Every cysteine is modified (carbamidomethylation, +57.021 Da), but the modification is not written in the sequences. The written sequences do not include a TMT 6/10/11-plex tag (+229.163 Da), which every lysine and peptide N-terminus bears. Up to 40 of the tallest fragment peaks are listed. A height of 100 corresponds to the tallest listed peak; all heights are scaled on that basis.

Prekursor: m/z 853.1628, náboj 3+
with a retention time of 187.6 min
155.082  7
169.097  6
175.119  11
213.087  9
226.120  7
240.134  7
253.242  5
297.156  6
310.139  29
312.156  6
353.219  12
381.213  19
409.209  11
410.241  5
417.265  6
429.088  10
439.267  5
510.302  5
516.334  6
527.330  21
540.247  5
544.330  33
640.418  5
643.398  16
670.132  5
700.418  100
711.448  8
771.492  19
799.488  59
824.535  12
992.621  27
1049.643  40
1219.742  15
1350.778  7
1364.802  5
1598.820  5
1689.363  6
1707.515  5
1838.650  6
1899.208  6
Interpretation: GSAVVGVPPDVMGIGPALAIPAALR (prob. 0.99)
Molecular formula: C113[13C]4H198N29[15N]O31S
Monoisotopic mass: 2556.4665 Da
Intensity explained: 85%
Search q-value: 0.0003
Protein: Acetyl-CoA acyltransferase 1 (A0A3Q2CLQ9)
Position in protein: 307-331
Species: Cyprinodon variegatus
Measured neutral mass: 2556.467 Da
Order taken from the database: G1-V4, P8-V11, G13-I14, P16-A17, P21-L24
Identified fragments: 155.082: internal-GP; 169.097: internal-PA; 175.119: y1; 213.087: internal-PD; 226.120: internal-GPA; 240.134: internal-PAA; 310.139: internal-PPD; 312.156: internal-PDV; 353.219: internal-VGVP; 409.209: internal-VPPD; 417.265: a3; 510.302: y5-NH3; 516.334: a4; 527.330: y5; 540.247: internal-PPDVM; 544.330: b4; 640.418: y6; 643.398: b5; 700.418: b6; 711.448: y7; 771.492: a7; 799.488: b7; 824.535: y8; 992.621: y10; 1049.643: y11; 1219.742: y13; 1350.778: y14

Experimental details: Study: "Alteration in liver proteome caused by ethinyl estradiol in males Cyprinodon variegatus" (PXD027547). Organism(s): Cyprinodon variegatus. Peptides were produced with trypsin as the protease. MS used: LTQ Orbitrap Elite.